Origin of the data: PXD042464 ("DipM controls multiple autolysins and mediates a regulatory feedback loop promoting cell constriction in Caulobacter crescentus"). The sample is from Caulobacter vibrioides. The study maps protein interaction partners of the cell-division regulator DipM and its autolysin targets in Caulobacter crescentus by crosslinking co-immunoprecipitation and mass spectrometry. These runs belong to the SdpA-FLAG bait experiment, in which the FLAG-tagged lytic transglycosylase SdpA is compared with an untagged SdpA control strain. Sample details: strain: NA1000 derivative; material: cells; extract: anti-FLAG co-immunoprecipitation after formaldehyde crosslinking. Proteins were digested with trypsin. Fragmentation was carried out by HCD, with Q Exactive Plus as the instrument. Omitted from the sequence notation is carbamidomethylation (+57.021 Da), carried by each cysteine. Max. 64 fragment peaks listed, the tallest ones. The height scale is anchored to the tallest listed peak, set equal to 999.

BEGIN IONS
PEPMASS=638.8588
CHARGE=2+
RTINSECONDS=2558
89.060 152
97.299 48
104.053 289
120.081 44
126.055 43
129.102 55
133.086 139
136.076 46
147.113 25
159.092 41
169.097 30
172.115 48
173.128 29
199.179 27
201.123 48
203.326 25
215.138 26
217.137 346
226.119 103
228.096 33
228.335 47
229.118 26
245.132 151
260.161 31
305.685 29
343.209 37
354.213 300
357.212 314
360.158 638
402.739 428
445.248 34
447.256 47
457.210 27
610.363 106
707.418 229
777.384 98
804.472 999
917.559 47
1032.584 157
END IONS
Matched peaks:
mz,ion
343.209,y3
610.363,y6
305.685,y6 2+
707.418,y7
354.213,y7 2+
804.472,y8
402.739,y8 2+
917.559,y9
1032.584,y10
245.132,b2
360.158,b3
217.137,a2
169.097,internal-PA
201.123,internal-ID-CO
229.118,internal-ID
104.053,imm. M
Putative peptide: MIDLPPPAVPAR
ID confidence: 99%
Other contenders: none in contention
Chemical formula: C58H97N15O15S
Monoisotopic mass: 1275.7009 Da
Precursor error: +1.7 ppm
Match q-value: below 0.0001
Organism: Caulobacter vibrioides
Measured neutral mass: 1275.703 Da
Order not shown by the fragments: M1-I2, P7-V9, P10-R12